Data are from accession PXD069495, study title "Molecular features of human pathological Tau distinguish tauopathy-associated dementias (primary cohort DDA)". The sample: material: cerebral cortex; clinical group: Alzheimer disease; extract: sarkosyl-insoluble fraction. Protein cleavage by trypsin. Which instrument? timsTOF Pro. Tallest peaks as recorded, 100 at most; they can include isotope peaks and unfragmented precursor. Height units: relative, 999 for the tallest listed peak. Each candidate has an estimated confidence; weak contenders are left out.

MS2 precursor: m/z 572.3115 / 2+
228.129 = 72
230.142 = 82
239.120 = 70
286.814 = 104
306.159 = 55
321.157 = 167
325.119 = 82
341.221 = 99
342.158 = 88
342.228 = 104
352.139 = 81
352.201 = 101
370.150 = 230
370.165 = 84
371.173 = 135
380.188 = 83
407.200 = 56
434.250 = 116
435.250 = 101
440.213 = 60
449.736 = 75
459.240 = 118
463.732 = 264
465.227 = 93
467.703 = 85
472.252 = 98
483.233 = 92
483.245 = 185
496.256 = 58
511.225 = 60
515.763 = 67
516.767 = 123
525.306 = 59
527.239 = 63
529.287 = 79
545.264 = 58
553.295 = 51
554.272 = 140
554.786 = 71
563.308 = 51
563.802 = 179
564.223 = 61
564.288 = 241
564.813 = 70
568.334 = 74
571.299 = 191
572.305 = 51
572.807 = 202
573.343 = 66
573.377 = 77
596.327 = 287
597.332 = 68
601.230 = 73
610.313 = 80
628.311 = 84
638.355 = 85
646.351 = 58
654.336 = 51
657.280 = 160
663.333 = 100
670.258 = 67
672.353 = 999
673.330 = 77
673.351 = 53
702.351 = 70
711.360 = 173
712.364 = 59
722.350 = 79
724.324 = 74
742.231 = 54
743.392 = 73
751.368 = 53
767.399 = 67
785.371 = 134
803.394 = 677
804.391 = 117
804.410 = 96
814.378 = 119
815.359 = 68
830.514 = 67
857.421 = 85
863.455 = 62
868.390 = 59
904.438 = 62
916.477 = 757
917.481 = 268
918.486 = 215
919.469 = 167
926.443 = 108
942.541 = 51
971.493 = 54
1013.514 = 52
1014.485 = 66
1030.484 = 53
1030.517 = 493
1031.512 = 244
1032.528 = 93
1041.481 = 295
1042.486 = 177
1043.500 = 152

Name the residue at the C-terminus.
Residue: lysine (K).

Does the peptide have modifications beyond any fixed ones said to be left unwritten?
Yes, it is modified: propionamide on C8.

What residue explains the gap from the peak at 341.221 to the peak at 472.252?
The gap amounts to 131.031; the matching residue is methionine (M) at residue mass 131.040.

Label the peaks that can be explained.
- y2 +C[+71.0371]K, 321.157
- y3 +I, 434.250
- y5 +TH, 672.353
- y6 +M, 803.394
- y7 +L, 916.477
- y8 +N, 1030.517
- y8++, 515.763
- b3 +INL, 341.221
- b4 +M, 472.252
- y4-H2O, 553.295
- y4-NH3, 554.272
- y5-H2O, 654.336
- y6-H2O, 785.371
- y7-H2O++, 449.736
- y8-NH3, 1013.514
- parent-H2O++, 563.308
- parent-NH3++, 563.802
- parent++, 572.305
- THI internal, 352.201
- y5 isotope, 673.351
- y6 isotope, 804.391
- y7 isotope, 917.481
- y7 2nd isotope, 918.486
- y8 isotope, 1031.512

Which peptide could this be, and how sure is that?
- INLMTHIC[+71.0371]K (98%)

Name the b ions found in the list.
b3 and b4.

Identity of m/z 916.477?
At m/z 916.477: y7, corresponding to the last 7 residues (LMTHICK), charge 1+.